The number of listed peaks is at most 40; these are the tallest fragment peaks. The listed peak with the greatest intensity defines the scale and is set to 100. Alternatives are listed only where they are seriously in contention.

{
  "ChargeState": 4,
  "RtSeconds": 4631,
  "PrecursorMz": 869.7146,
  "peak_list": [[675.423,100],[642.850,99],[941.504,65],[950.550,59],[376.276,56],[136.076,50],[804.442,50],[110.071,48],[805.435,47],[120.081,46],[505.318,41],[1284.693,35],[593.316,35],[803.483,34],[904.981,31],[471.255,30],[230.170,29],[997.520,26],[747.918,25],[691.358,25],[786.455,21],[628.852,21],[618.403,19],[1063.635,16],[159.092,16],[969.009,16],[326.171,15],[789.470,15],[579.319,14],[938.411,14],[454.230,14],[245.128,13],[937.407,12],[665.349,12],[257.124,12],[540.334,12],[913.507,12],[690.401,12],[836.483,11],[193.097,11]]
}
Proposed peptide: (tmt)-EFANIHPFVPLDQAQGYQQLFQGLEK(tmt)
Probability correct: 99%
PTMs: a TMT 6/10/11-plex tag on the N-terminus and a TMT 6/10/11-plex tag on K26 | Theoretical neutral mass: 3474.8342 Da | Share of listed intensity explained: 88% | Bond coverage: 17 of 25 | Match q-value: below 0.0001 | Protein match: Glycine dehydrogenase (decarboxylating), mitochondrial (Gldc, Q91W43) | Protein positions: 580-605 | Organism: Mus musculus | Order not fixed by the main ion series: E1-N4, P7-F8, P10-L11, Q13-A14, Y17-Q19
Ion assignments:
mz,ion
110.071,immonium H
120.081,immonium F
136.076,immonium Y
230.170,tag ion
245.128,int PF
257.124,int QQ
326.171,int PLD
376.276,y1
454.230,int PLDQ
471.255,b6++
505.318,y2
593.316,b8++
618.403,y3
642.850,b9++
675.423,y4
691.358,b4
747.918,b11++
786.455,y5-NH3
803.483,y5
804.442,b5
805.435,b12++
904.981,b14++
913.507,a6
941.504,b6
950.550,y6
969.009,b15++
997.520,b16++
1063.635,y7
1284.693,b9

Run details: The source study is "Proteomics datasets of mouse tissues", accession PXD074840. The sample material stems from Mus musculus. Sample conditions: strain: C57BL/6N; sex: male and female mixed in TMT set. The digestion used trypsin. Acquisition details: instrument Orbitrap Exploris 240, fragmentation HCD.